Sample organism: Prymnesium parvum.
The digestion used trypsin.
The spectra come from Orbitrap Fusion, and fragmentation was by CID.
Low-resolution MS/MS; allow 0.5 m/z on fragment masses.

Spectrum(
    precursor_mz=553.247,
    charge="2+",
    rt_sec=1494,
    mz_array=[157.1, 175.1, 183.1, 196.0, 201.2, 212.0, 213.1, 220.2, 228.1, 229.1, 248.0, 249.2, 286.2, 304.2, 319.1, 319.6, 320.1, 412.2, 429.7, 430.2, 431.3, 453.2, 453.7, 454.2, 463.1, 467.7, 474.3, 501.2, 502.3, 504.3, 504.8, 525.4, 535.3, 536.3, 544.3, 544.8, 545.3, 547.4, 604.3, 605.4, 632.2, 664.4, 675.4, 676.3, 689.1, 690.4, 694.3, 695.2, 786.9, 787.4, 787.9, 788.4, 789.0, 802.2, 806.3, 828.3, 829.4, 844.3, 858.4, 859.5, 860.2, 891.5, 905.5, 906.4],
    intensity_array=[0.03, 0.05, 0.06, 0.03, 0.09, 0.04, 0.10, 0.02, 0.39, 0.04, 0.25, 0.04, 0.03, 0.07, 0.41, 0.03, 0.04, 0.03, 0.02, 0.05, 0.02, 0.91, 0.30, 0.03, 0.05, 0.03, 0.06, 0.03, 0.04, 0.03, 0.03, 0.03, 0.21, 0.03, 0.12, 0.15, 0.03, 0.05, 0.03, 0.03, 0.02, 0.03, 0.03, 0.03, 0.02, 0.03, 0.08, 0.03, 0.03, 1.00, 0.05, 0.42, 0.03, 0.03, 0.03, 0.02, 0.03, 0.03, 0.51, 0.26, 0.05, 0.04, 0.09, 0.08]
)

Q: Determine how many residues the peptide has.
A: 10 amino acid residues.

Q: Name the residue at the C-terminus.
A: The residue is arginine (R).

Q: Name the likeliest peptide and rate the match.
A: SC[+57.0215]APSEGIER (firm)

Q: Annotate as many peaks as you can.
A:
175.1: y1
304.2: y2
474.3: y4
690.4: y6
787.4: y7
858.4: y8
248.0: b2
319.1: b3
632.2: b6
157.1: y1-H2O
286.2: y2-H2O
220.2: a2
544.3: parent-H2O++
859.5: y8 iso1

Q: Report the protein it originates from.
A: Calmodulin (AB1Y20_003034, A0AB34JAQ5), residues 1901 to 1910.

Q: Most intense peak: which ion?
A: Ion: y7. m/z: 787.4. Corresponds to the last 7 residues (PSEGIER), charge 1+.